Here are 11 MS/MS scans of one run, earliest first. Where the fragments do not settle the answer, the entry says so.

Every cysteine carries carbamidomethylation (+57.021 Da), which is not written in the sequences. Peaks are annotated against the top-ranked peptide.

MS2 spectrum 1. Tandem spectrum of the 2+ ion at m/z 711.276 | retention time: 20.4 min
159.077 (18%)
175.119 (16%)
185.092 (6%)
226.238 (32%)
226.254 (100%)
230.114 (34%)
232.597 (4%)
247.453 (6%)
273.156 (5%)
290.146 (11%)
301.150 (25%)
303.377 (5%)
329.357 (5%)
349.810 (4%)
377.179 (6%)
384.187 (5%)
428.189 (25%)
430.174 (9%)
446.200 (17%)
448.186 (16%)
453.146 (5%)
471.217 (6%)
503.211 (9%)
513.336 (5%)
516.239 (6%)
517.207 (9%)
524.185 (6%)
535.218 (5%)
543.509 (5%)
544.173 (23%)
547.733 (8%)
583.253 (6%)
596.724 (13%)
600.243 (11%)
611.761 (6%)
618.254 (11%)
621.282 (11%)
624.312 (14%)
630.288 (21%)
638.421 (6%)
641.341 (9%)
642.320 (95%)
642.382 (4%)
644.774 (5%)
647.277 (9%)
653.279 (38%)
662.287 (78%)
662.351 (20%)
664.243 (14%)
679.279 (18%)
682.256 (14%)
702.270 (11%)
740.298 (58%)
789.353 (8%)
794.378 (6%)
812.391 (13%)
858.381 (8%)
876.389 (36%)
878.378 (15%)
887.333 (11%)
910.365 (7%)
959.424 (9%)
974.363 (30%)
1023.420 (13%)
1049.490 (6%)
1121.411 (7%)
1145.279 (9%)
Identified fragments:
y6-H3PO4 642.320
precursor-H3PO4++ 662.287
y6 740.298
y8-H3PO4 876.389
b3 230.114
y8 974.363
b4 301.150
y4 544.173
precursor-CH4SO++ 679.279
b2 159.077
y4-H3PO4 446.200
y1 175.119
b5 448.186
b9 878.378
b7-H2O 664.243
b7 682.256
y10++ 596.724
y9-H3PO4 1023.420
precursor-H2O++ 702.270
b7-CH4SO 618.254
y7 887.333
y2 290.146
b6-H2O 517.207
b5-H2O 430.174
y10-H3PO4++ 547.733
y7-H3PO4 789.353
y8-CH4SO 910.365
y9 1121.411
b6-CH4SO 471.217
y3 377.179
y11-H3PO4++ 583.253
y12-H3PO4++ 611.761
int. AM[+15.9949]SM[+15.9949] 453.146
b6 535.218
a4 273.156
b5-CH4SO 384.187
Possible identities:
1. TGAAM[+15.9949]SM[+15.9949]PVS[+79.9663]SDR [85%]
2. TGAAM[+15.9949]SM[+15.9949]PVSS[+79.9663]DR [10%]
Molecular formula: C51H89N16O25PS2 | Residues whose order the peaks leave open: T1-G2, P8-V9

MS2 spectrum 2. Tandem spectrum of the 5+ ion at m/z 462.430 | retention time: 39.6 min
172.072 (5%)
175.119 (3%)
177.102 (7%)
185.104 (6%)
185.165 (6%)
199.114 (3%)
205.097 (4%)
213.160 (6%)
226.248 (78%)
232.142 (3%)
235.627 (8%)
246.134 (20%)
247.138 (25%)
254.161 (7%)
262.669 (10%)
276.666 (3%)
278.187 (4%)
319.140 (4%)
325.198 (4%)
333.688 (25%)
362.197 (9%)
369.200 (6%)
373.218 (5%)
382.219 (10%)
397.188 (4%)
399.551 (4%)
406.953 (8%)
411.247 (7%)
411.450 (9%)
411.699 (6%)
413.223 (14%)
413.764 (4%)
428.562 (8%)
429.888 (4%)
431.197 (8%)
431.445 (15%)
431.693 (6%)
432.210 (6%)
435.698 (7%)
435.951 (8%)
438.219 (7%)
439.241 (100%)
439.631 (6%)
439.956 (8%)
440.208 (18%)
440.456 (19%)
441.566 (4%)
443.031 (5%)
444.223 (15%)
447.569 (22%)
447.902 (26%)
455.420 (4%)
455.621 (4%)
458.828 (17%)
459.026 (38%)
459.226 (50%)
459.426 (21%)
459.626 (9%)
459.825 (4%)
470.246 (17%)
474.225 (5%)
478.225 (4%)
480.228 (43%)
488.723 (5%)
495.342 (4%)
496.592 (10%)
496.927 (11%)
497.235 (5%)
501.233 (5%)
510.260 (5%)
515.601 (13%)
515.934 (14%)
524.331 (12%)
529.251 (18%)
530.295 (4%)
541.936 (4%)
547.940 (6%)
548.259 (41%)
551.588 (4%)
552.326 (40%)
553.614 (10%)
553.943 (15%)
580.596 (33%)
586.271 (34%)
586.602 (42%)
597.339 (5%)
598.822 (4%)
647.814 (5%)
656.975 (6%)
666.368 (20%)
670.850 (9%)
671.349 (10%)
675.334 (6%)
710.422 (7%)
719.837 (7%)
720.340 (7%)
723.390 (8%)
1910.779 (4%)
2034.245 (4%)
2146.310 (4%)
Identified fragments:
b5 439.241
precursor-NH3^5 M+1 459.226
y13+++ 480.228
y16+++ M+1 586.602
b16+++ 548.259
b6 552.326
precursor-NH3^5 459.026
y16+++ 586.271
b7++ 333.688
precursor-NH3^5 M+2 459.426
b7 666.368
y14+++ 529.251
y4 470.246
precursor-H2O^5 458.828
a6 524.331
b4 382.219
y13-H3PO4++ M+1 671.349
b8++ 362.197
precursor-NH3^5 M+3 459.626
y13-H3PO4++ 670.850
b8 723.390
y4++ 235.627
y13++ M+1 720.340
a5 411.247
y13++ 719.837
b2 254.161
int. GSHR 438.219
y11+++ 432.210
y3++ 185.104
y3 369.200
y9++ 501.233
y11++ 647.814
y10-H3PO4++ 530.295
y11-H3PO4++ 598.822
b3 325.198
int. NGF 319.140
y2 232.142
y1 175.119
b6++ 276.666
Possible identities:
1. RPAGGLNGFGSHRPAS[+79.9663]PVTHGR [99%]
Molecular formula: C95H151N36O30P | Residues whose order the peaks leave open: R1-P2, G10-S11, H12-R13, P14-S16, P17-V18

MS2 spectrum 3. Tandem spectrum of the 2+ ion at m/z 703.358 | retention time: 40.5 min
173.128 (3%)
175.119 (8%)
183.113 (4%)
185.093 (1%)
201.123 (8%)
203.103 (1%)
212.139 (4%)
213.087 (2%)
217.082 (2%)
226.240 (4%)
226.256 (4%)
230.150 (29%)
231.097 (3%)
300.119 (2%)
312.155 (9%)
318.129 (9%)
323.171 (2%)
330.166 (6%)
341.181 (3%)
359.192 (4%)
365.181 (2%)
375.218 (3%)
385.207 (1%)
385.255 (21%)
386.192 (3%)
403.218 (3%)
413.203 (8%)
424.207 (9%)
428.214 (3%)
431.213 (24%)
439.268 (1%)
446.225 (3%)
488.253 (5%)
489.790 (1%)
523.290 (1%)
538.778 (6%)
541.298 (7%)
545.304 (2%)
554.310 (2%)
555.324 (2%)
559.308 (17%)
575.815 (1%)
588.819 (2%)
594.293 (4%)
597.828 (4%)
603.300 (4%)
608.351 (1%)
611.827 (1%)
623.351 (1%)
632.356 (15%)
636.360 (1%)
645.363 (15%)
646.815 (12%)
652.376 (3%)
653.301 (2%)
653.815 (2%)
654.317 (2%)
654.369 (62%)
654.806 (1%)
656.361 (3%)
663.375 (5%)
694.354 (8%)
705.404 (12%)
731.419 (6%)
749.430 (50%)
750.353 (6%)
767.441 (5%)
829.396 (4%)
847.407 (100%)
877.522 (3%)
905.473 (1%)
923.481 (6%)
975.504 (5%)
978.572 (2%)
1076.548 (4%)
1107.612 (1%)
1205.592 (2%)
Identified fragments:
y7 847.407
precursor-H3PO4++ 654.369
y7-H3PO4 749.430
int. TK 230.150
b4 431.213
y3 385.255
b5 559.308
y11++ 646.815
int. SET 318.129
b3-H2O 312.155
y7++ 424.207
precursor-H2O++ 694.354
b2 201.123
y1 175.119
b4-H2O 413.203
b5-H2O 541.298
y6 750.353
y9++ 538.778
b9-H3PO4 923.481
b3 330.166
y8++ 488.253
y8 975.504
y11-H3PO4++ 597.828
y9 1076.548
y10-H2O++ 594.293
int. ETK 359.192
y7-H2O 829.396
int. TK-H2O 212.139
y10++ 603.300
b2-H2O 183.113
a2 173.128
y6-H3PO4 652.376
int. ET 231.097
int. ETK-H2O 341.181
b6 656.361
int. SETK 446.225
y7-H3PO4++ 375.218
y8-H3PO4 877.522
a4 403.218
int. ET-H2O 213.087
y5 653.301
int. SE 217.082
y5-H3PO4 555.324
y9-H3PO4 978.572
int. SET-H2O 300.119
y10 1205.592
y10-H3PO4++ 554.310
y10-H3PO4 1107.612
y9-H3PO4++ 489.790
y8-H3PO4++ 439.268
int. ET-CO 203.103
Possible identities:
1. ISETKPPTS[+79.9663]PLR [90%]
2. ISETKPPT[+79.9663]SPLR [5%]
Molecular formula: C58H101N16O22P | Taxon: Arabidopsis thaliana | Residues whose order the peaks leave open: T8-S9, P10-L11

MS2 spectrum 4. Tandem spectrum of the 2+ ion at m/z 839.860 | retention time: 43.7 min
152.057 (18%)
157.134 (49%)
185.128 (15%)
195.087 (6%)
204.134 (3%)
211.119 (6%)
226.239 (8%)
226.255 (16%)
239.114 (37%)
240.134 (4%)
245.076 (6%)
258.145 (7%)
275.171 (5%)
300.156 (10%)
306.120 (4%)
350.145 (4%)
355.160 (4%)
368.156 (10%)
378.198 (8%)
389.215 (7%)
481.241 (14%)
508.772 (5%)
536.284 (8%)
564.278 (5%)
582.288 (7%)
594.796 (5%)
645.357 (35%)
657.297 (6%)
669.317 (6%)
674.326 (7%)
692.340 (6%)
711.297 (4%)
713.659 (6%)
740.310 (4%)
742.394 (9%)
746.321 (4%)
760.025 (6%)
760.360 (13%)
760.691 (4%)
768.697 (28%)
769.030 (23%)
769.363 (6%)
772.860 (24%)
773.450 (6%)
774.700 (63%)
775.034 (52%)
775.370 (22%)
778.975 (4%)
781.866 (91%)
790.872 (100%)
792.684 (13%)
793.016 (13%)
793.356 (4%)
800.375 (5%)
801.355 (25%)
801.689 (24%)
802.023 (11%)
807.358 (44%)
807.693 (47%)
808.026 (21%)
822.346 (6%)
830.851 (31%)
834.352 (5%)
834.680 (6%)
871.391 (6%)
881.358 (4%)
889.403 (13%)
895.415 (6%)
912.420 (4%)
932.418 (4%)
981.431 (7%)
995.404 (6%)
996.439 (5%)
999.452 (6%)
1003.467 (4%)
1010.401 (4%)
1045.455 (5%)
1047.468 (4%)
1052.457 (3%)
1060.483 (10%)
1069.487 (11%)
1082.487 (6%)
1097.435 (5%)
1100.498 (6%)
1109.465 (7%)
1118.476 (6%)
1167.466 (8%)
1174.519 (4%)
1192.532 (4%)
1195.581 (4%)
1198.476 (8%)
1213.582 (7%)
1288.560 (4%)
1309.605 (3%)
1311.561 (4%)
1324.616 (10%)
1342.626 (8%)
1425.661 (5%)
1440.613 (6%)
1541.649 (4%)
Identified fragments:
precursor-H3PO4++ 790.872
b2 239.114
precursor-H2O++ 830.851
b4 481.241
b8 889.403
b3 368.156
y10 1198.476
y12-H3PO4 1342.626
y4 536.284
b5 582.288
y2-NH3 258.145
y11-H3PO4 1213.582
y3 389.215
y6-H3PO4 692.340
y12 1440.613
y10-H3PO4 1100.498
b8-H2O 871.391
a2 211.119
b6 669.317
y9-H3PO4 999.452
b10-H3PO4 1045.455
y9 1097.435
y2 275.171
b5-H2O 564.278
y8 1010.401
y13 1541.649
b11-H3PO4 1192.532
y8-H3PO4 912.420
y11 1311.561
b3-H2O 350.145
Possible identities:
1. HTELTSGYSS[+79.9663]FNQK [50%]
2. HTELTSGYS[+79.9663]SFNQK [45%]

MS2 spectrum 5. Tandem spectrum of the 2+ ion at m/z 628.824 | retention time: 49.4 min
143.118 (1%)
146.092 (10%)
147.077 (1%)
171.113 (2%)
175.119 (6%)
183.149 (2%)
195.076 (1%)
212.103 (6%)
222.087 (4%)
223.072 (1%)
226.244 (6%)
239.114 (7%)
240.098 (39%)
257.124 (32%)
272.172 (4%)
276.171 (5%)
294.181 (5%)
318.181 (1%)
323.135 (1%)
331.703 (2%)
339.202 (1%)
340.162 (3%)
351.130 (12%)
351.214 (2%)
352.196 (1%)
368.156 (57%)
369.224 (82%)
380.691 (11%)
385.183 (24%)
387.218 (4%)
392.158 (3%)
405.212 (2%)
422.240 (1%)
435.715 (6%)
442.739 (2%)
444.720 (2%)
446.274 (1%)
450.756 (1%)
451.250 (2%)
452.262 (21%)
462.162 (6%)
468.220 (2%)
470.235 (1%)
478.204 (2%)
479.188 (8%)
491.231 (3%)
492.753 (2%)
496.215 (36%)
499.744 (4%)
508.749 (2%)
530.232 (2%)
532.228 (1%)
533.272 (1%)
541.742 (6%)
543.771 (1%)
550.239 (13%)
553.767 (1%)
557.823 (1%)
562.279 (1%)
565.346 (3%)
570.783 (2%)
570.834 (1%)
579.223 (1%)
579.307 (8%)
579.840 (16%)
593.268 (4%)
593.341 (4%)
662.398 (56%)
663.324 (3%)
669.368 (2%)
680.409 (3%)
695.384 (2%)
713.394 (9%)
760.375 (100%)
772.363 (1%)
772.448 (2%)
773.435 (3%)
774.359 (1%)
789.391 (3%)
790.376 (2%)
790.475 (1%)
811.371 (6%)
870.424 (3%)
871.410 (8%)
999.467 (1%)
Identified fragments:
precursor-H3PO4++ 579.840
b7-H3PO4 713.394
y1 175.119
b7 811.371
b5++ 272.172
b2 171.113
y8++ 470.235
b3 318.181
y9++ 543.771
b4 446.274
a2 143.118
Possible identities:
1. VAFKPT[+79.9663]STIGR [50%]
2. VAFKPTS[+79.9663]TIGR [30%]
3. VAFKPTST[+79.9663]IGR [10%]

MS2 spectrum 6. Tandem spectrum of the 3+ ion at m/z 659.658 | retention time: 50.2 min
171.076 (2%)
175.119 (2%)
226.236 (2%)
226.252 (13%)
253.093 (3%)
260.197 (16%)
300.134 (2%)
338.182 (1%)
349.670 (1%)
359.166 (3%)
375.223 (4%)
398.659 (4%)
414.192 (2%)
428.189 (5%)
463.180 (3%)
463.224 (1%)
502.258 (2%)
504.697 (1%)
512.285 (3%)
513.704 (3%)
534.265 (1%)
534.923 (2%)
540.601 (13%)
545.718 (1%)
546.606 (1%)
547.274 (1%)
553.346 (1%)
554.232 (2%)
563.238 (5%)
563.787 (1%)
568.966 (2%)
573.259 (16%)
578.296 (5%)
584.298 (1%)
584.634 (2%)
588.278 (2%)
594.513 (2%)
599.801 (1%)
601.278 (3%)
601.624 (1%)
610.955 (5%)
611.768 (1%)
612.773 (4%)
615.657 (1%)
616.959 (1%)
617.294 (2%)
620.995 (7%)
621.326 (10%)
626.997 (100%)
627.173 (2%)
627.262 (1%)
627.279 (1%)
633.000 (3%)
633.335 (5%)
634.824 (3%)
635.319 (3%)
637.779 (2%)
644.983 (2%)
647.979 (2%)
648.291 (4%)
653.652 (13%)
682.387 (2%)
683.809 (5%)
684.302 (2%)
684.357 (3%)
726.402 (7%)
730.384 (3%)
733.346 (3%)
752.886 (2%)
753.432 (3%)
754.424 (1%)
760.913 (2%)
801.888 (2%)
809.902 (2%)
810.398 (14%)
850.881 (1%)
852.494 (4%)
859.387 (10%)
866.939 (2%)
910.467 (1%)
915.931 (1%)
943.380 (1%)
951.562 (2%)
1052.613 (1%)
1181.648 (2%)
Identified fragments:
precursor-H3PO4+++ 626.997
y2 260.197
b15-H3PO4++ 810.398
precursor-H2O+++ 653.652
b15++ 859.387
y13++ 726.402
b12++ 683.809
b9++ 563.238
b4-H3PO4 428.189
y8 852.494
b11++ 648.291
b6++ 398.659
y3 375.223
b10++ 612.773
b13-H3PO4++ 684.357
b3 359.166
y7 753.432
y4 512.285
b8++ 513.704
b13++ 733.346
int. HD 253.093
b12-H3PO4++ M+1 635.319
b7++ 463.180
b12-H3PO4++ 634.824
y6 682.387
y11 1181.648
b9-H2O++ 554.232
b14-H3PO4++ 752.886
y14-H3PO4++ 760.913
b16-H3PO4++ 866.939
y9 951.562
b7-H3PO4++ 414.192
y14++ 809.902
y10 1052.613
b6-H3PO4++ 349.670
b16++ 915.931
b8-H2O++ 504.697
b10-H3PO4++ 563.787
b15-NH3++ 850.881
Possible identities:
1. RSDS[+79.9663]NRETVVAAVHDLK [99%]
Molecular formula: C78H134N27O31P | Residues whose order the peaks leave open: R1-D3, N5-R6

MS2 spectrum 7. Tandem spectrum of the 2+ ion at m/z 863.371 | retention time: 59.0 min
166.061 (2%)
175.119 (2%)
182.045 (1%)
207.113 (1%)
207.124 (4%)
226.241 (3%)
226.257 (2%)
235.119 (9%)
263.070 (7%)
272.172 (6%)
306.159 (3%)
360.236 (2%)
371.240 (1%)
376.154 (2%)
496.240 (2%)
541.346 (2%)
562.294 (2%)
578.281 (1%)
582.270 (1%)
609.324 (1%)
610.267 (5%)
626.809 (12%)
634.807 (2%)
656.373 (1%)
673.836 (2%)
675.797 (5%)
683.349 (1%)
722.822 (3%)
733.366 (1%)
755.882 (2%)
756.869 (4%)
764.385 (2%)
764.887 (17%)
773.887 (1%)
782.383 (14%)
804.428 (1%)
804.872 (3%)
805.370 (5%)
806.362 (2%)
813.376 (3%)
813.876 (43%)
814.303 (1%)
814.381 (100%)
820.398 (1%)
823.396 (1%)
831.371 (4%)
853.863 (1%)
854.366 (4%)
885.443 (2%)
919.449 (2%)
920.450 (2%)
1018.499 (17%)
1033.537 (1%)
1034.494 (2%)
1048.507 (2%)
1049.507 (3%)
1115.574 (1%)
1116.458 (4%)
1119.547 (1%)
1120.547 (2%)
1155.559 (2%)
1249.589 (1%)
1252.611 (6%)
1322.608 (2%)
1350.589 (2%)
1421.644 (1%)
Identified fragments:
precursor-H3PO4++ 814.381
y10-H3PO4 1018.499
y12-H3PO4++ 626.809
int. PH 235.119
b2 263.070
y12-H3PO4 1252.611
b5 610.267
y12++ 675.797
y14-H3PO4++ 756.869
precursor-CH4SO++ 831.371
int. PH-CO 207.124
precursor-H2O++ 854.366
y2 306.159
y1 175.119
b3 376.154
y12 1350.589
y11-H3PO4 1155.559
b13-H3PO4 1322.608
y11-H3PO4++ 578.281
a5 582.270
y13-H3PO4++ 683.349
y8-H3PO4 820.398
y7-H3PO4 733.366
Possible identities:
1. DM[+15.9949]IPHPTSGSTLS[+79.9663]MR [40%]
2. DM[+15.9949]IPHPTSGS[+79.9663]TLSMR [30%]
3. DM[+15.9949]IPHPTSGST[+79.9663]LSMR [15%]
4. DM[+15.9949]IPHPTS[+79.9663]GSTLSMR [10%]
Taxon: Arabidopsis thaliana

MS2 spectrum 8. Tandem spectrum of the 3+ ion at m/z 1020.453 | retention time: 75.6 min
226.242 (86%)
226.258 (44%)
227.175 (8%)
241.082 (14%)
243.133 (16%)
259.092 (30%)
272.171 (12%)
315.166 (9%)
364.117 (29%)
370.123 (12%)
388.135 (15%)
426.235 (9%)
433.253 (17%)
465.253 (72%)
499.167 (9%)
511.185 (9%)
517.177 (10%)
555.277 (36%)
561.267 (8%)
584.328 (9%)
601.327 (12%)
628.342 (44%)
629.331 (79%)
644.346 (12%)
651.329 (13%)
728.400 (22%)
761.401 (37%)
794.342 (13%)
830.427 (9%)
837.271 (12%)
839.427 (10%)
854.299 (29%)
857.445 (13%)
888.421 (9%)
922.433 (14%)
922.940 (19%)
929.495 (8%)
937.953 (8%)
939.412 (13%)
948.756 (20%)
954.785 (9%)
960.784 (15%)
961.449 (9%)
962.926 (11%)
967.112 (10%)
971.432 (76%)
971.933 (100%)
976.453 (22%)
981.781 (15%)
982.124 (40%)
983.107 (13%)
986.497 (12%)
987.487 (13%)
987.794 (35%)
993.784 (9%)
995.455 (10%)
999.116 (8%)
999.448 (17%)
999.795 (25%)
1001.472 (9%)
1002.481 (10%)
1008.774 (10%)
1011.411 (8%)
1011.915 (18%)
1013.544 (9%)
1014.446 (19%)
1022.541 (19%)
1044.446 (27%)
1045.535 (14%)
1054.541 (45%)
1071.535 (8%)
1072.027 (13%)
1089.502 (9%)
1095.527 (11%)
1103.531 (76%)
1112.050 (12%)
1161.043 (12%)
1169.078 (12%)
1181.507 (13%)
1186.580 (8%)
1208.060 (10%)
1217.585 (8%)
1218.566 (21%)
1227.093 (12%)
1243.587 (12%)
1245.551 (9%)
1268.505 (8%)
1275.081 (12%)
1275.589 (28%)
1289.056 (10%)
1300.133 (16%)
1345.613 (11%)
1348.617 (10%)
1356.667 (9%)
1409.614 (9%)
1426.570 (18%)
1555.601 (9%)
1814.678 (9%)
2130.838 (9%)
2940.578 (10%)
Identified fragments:
y20++ 1103.531
y8++ 465.253
y20-H3PO4++ 1054.541
y14++ 761.401
precursor-H3PO4+++ 987.794
b7 854.299
b3 364.117
y23++ M+1 1275.589
precursor-H2O+++ 1014.446
precursor-CH4SO+++ M+1 999.448
y8-CH4SO++ 433.253
y20-CH4SO++ M+1 1072.027
y23++ 1275.081
y12++ 644.346
y22-H3PO4++ 1169.078
y21-H3PO4++ 1112.050
y21++ 1161.043
b7-NH3 837.271
y18-H2O++ 1002.481
y24++ 1348.617
y16-H3PO4++ 839.427
b24-H3PO4++ 1289.056
y16++ 888.421
b19 2130.838
b4 511.185
precursor-CH4SO+++ 999.116
y20-CH4SO++ 1071.535
y17++ 937.953
y8 929.495
Possible identities:
1. TDM[+15.9949]FNNDPSFVSS[+79.9663]PHSTGIPGSM[+15.9949]RPLR [70%]
2. TDM[+15.9949]FNNDPSFVS[+79.9663]SPHSTGIPGSM[+15.9949]RPLR [20%]

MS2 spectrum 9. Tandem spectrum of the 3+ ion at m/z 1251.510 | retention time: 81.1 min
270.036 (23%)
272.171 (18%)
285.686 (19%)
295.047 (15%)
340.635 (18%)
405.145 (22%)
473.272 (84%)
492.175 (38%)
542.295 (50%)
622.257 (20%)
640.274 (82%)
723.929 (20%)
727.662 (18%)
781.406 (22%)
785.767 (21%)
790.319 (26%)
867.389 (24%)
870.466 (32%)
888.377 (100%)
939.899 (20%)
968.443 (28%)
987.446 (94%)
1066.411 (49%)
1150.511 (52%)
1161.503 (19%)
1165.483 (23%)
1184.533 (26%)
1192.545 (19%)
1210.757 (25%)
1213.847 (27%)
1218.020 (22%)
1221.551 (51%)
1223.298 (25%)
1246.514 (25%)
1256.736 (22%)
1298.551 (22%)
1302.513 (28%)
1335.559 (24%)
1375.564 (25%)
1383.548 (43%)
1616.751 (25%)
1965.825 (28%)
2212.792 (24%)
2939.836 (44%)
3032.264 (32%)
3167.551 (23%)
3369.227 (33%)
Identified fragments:
b8 888.377
b9 987.446
y4 473.272
y5 640.274
b10 1150.511
b11 1221.551
y5-H3PO4 542.295
y24++ 1383.548
b4 492.175
y8-H3PO4 870.466
y8 968.443
y10 1184.533
y15-H3PO4 1616.751
y7 867.389
b3 405.145
y11 1298.551
y5-H2O 622.257
Possible identities:
1. M[+15.9949]EQSPEAVVYASS[+79.9663]PSESYGTEENSETNLS[+79.9663]PQTK [50%]
2. M[+15.9949]EQSPEAVVYASSPSES[+79.9663]YGTEENSETNLS[+79.9663]PQTK [15%]
3. M[+15.9949]EQSPEAVVYASSPS[+79.9663]ESYGTEENSETNLS[+79.9663]PQTK [15%]

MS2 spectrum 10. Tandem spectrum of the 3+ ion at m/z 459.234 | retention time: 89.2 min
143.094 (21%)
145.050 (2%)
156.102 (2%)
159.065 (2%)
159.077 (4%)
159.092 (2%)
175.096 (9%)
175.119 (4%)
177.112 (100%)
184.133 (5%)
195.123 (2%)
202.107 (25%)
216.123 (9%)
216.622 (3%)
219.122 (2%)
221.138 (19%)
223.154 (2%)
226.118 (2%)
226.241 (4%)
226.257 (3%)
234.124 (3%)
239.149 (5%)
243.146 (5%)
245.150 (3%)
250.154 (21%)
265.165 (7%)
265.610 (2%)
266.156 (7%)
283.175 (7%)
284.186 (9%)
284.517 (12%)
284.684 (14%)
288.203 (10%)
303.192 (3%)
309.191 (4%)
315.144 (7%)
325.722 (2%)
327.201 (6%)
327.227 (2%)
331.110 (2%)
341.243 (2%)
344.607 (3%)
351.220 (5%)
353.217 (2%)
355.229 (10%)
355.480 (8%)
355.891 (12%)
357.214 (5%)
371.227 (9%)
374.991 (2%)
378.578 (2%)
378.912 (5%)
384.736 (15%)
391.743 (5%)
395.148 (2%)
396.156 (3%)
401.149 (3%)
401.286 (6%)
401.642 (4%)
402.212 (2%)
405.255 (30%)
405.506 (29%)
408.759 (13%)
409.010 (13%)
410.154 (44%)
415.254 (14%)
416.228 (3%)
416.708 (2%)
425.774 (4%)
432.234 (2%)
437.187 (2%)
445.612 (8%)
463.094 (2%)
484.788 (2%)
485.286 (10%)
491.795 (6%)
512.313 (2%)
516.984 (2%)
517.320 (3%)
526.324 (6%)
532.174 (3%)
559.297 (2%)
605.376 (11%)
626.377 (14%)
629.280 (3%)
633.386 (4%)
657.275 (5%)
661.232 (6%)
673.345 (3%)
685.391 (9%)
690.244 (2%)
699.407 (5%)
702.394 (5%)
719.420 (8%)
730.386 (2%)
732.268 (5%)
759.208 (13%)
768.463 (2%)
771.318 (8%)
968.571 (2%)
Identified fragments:
y5 605.376
y2 288.203
b6 771.318
y6 719.420
y3 401.286
y6-NH3 702.394
b5 657.275
y1 175.119
a5 629.280
b6-H3PO4 673.345
y5++ 303.192
b5-H3PO4 559.297
Possible identities:
1. SRS[+79.9663]FVNFGLIR [50%]
2. S[+79.9663]RSFVNFGLIR [40%]

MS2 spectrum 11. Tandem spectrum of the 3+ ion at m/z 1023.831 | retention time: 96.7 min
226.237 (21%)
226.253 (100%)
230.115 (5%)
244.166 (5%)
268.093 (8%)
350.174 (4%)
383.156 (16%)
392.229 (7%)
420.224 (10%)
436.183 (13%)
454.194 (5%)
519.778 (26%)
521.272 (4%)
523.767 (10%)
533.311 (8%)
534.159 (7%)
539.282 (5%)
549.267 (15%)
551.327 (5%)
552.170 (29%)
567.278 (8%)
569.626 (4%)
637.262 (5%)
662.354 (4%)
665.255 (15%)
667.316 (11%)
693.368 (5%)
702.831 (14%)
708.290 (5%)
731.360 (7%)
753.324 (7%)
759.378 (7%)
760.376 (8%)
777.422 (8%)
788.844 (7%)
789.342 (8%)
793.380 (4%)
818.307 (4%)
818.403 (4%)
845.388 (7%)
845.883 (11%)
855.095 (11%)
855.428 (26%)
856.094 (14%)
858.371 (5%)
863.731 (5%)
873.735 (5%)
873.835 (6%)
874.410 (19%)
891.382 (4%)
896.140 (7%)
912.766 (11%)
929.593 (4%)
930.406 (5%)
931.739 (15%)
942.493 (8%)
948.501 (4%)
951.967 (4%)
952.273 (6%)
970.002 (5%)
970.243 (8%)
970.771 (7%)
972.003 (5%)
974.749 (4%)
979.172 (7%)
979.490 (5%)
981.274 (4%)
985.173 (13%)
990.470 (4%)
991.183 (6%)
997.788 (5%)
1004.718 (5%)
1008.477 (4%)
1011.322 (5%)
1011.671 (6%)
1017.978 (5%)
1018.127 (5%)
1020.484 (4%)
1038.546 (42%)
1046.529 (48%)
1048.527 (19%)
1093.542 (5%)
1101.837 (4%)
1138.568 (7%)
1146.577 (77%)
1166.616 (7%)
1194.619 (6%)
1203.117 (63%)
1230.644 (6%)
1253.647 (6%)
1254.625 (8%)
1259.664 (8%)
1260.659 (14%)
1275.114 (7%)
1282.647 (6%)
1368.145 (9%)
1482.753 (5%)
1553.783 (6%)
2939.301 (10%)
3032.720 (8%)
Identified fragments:
y21++ 1146.577
y22++ 1203.117
y9 1038.546
b5 552.170
y9++ 519.778
y19++ 1048.527
b4-H3PO4 383.156
b6 665.255
b6-H3PO4 567.278
b8-H3PO4 777.422
y23++ 1259.664
y25+++ 896.140
b5-H2O 534.159
y6 731.360
y10 1166.616
y22-NH3++ 1194.619
y14 1553.783
y11 1253.647
precursor-H3PO4+++ 991.183
b5-H3PO4 454.194
y13 1482.753
a6 637.262
Possible identities:
1. [+42.0106]-SSS[+79.9663]PAILPVTNQQAATQSQPPINSHAFR [55%]
2. [+42.0106]-S[+79.9663]SSPAILPVTNQQAATQSQPPINSHAFR [25%]
3. [+42.0106]-SS[+79.9663]SPAILPVTNQQAATQSQPPINSHAFR [10%]
Taxon: Arabidopsis thaliana

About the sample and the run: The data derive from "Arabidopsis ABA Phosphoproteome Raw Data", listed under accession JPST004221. Sample: Arabidopsis thaliana. Phosphopeptides enriched by HAMMOC (hydroxy acid-modified metal oxide chromatography); label-free quantification by data-dependent acquisition on a Q Exactive. Recorded for this sample: strain: Col-0; genotype: wild type; material: root; treatment: abscisic acid (ABA); dose: 50 µM; time: 0 min; extract: phosphopeptide enrichment (HAMMOC). Peptides were produced with trypsin as the protease. The peptide ions were fragmented by HCD; the mass spectrometer was Q Exactive.